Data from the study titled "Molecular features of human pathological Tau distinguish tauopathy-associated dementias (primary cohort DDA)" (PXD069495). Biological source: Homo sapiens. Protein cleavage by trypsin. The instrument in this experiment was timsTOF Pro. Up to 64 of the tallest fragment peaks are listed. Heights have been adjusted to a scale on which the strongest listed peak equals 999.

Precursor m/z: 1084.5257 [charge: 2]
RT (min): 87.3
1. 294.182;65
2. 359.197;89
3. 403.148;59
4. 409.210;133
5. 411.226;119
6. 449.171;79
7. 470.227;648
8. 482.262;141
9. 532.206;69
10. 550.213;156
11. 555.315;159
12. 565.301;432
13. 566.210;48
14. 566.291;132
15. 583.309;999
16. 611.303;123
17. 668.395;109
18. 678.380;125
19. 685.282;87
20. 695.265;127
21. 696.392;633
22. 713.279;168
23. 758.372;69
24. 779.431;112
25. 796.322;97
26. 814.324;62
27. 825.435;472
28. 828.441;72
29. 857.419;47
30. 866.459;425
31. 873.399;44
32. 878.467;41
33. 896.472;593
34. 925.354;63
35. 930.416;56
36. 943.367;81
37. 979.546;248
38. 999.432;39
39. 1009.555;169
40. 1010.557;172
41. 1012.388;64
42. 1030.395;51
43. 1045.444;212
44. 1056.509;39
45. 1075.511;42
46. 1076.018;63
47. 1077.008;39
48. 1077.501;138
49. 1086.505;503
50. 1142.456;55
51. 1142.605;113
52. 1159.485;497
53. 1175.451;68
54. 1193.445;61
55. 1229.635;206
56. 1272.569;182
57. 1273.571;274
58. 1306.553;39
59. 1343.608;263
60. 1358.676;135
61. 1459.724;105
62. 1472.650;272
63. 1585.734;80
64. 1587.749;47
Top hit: FADDPYTESYISTIGVDFK 90%
Mods: none; Molecular formula: C100H142N20O34; Calculated monoisotopic mass: 2166.9997 Da; Intensity explained: 24%; Bond coverage: 12 of 18; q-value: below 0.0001; Organism: Homo sapiens; Neutral mass: 2167.037 Da; Order not fixed by the main ion series: F1-D4, P5-Y6, G15-V16, F18-K19
Fragment matches:
  294.182 y2
  409.210 y3
  565.301 y5
  678.380 y6
  779.431 y7
  866.459 y8
  979.546 y9
  1142.605 y10
  1229.635 y11
  1358.676 y12
  1459.724 y13
  449.171 b4
  1472.650 b13-H2O
  1585.734 b14-H2O
  1075.511 precursor-H2O++
  1076.018 precursor-H2O++ M+1